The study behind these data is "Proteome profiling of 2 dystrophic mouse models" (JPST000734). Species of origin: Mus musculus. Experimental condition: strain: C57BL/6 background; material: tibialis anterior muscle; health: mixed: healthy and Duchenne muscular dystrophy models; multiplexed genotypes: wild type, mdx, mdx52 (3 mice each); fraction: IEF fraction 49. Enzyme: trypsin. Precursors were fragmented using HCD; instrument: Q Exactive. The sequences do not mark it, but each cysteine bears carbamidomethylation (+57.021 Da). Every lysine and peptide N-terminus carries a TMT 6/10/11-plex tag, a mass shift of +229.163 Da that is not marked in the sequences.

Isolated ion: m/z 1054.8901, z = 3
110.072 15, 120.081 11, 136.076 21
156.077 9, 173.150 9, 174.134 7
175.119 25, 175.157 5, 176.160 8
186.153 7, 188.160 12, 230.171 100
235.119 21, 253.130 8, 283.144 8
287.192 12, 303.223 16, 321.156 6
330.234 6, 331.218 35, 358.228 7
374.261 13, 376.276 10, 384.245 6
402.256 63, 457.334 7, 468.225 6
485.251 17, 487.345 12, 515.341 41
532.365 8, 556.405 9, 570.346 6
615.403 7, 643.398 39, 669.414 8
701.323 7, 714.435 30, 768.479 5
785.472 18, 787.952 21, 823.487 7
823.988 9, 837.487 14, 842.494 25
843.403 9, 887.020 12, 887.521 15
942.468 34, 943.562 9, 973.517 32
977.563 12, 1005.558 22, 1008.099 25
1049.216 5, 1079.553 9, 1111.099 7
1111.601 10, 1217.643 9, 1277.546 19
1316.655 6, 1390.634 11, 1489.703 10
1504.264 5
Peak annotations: 120.081 = imm F; 136.076 = imm Y; 175.119 = y1+; 230.171 = whole tag; 303.223 = a1+; 321.156 = y2-NH3+; 331.218 = b1+; 374.261 = a2+; 384.245 = b2-H2O+; 402.256 = b2+; 457.334 = int. KV; 468.225 = y3-NH3+; 485.251 = y3+; 487.345 = a3+; 515.341 = b3+; 556.405 = int. KVV; 570.346 = int. PDK; 615.403 = a4+; 643.398 = b4+; 669.414 = int. PDKV; 701.323 = y5+; 714.435 = b5+; 768.479 = int. PDKVV; 785.472 = b6+; 787.952 = b11++; 837.487 = b12++; 842.494 = b7+; 843.403 = y7+; 887.020 = b13++; 887.521 = b13++ isotope; 942.468 = y8+; 943.562 = b14++; 973.517 = y15++; 977.563 = a8+; 1005.558 = b8+; 1049.216 = prec-NH3+++; 1079.553 = y17++; 1111.099 = b17++; 1111.601 = b17++ isotope; 1217.643 = b10+; 1277.546 = y11+; 1390.634 = y12+; 1489.703 = y13+
Sequence: TAIQAAGYPDKVVIGM[Dioxidation]DVAASEFYR (0.85)
Mods: dioxidation on M16 | Monoisotopic mass: 3161.6473 Da | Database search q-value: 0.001